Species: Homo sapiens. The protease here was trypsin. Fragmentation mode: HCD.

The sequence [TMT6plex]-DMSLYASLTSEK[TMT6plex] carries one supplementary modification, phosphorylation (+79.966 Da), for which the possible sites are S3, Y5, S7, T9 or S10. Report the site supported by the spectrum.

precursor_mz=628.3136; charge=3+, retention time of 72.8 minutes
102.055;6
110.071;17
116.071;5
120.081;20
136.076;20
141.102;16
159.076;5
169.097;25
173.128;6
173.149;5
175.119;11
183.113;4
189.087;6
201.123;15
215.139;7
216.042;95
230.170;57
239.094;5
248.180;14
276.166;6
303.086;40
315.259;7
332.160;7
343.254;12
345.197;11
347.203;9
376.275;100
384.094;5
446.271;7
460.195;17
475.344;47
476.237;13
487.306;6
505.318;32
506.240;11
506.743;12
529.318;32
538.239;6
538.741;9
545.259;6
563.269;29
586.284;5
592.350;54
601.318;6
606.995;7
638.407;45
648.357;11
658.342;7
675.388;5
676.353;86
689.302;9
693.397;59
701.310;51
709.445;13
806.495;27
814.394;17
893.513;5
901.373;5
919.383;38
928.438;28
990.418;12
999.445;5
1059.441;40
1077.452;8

The observation of b3 at 563.269 and b4 at 676.353 is consistent with Y5 and inconsistent with S3. It is Y5, and not S7, that fits y6 at 893.513, b5 at 919.383 and b6 at 990.418. y4 at 693.397, b5 at 919.383 and b6 at 990.418 can be matched with the modification on Y5, but not with it on T9. Assigned site Y5: [TMT6plex]-DMSLY[Phospho]ASLTSEK[TMT6plex].

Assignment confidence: 0.99
Matched peaks:
mz,ion
102.055,E immonium
136.076,Y immonium
159.076,internal AS
173.128,internal SL-CO
183.113,internal SL-H2O
189.087,internal TS
201.123,internal SL
215.139,internal LT
216.042,Y(ph) immonium
230.170,cleaved tag
345.197,b1
347.203,y4^2
376.275,y1
476.237,b2
487.306,y2-H2O
505.318,y2
545.259,b3-H2O
563.269,b3
592.350,y3
648.357,a4
658.342,b4-H2O
675.388,y4-H2O
676.353,b4
693.397,y4
893.513,y6
901.373,b5-H2O
919.383,b5
990.418,b6
1059.441,b7-H2O
1077.452,b7